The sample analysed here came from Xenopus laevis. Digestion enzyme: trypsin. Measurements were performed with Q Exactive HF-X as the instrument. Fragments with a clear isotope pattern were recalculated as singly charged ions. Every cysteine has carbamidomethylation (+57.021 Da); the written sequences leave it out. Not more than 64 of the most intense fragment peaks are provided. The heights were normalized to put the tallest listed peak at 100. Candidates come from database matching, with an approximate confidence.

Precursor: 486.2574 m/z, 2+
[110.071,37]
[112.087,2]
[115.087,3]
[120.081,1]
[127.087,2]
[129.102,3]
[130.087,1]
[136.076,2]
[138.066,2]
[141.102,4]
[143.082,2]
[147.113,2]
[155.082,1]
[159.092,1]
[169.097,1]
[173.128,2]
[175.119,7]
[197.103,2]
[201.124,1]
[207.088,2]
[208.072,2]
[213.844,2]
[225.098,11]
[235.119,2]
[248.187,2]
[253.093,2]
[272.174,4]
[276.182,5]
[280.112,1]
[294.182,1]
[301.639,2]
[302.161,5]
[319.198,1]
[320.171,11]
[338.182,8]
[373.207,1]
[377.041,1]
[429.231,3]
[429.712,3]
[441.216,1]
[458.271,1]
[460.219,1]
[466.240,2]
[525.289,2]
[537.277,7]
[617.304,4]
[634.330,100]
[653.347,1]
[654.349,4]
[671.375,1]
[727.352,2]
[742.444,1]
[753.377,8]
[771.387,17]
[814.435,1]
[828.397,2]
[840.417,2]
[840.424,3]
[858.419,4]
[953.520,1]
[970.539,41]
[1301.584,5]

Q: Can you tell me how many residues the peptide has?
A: It has 8 residues.

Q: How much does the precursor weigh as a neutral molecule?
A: The value is 970.500 Da, the product of (m/z − 1.00728) and 2.

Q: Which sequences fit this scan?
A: ISHPAYQR (secure)

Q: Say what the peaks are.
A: 634.330 [y5]; 110.071 [immonium H]; 771.387 [y6]; 320.171 [b3-H2O]; 225.098 [internal SH]; 338.182 [b3]; 175.119 [y1]; 537.277 [y4]; 141.102 [internal PA-CO]; 858.419 [y7]; 617.304 [y5-NH3]; 429.712 [y7 2+]; 235.119 [internal HP]; 197.103 [internal SH-CO]; 112.087 [immonium R-NH3]; 466.240 [y3]; 207.088 [internal SH-H2O]; 173.128 [a2]; 840.417 [y7-H2O]; 136.076 [immonium Y]; 460.219 [internal PAYQ]; 169.097 [internal PA]; 201.124 [b2]

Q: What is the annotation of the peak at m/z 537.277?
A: m/z 537.277 represents y4, namely the last 4 residues (AYQR), charge 1+.

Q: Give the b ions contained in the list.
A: b2 and b3.

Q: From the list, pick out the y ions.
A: y1, y3, y4, y5, y6 and y7.